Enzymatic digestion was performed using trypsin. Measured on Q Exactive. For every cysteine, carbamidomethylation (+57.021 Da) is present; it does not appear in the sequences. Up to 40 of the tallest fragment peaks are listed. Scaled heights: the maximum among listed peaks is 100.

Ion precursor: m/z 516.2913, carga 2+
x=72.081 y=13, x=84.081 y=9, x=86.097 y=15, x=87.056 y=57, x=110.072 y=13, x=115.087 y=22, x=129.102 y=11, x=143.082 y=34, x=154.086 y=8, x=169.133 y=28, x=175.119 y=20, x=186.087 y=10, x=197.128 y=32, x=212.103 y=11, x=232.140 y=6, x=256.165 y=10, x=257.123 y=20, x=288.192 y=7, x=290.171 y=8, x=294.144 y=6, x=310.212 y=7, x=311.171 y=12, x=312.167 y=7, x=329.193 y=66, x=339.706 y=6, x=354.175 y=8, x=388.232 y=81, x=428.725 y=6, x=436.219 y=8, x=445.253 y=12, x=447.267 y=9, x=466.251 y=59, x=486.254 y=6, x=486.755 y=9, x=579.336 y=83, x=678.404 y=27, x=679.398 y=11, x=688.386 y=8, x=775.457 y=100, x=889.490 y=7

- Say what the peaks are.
  immonium V 72.081, immonium L/I 86.097, immonium N 87.056, immonium H 110.072, a2 115.087, b2 143.082, PV-CO internal 169.133, y1 175.119, AN internal 186.087, PV internal 197.128, NP internal 212.103, y2 232.140, b3 257.123, y5++ 290.171, PVI internal 310.212, NPV internal 311.171, y3-NH3 312.167, y3 329.193, y6++ 339.706, b4 354.175, y7++ 388.232, b5-NH3 436.219, y8++ 445.253, PVIH internal 447.267, y4 466.251, y5 579.336, y6 678.404, y7 775.457

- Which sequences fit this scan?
  1. AANPVIHPGR [99%]

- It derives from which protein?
  Ppx/GppA family phosphatase (RAM_42090, A0A9R0P638), residues 265 to 274.

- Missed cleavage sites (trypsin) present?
  Zero missed sites.

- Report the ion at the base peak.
  Identity of m/z 775.457: y7 - the last 7 residues (PVIHPGR), charge 1+.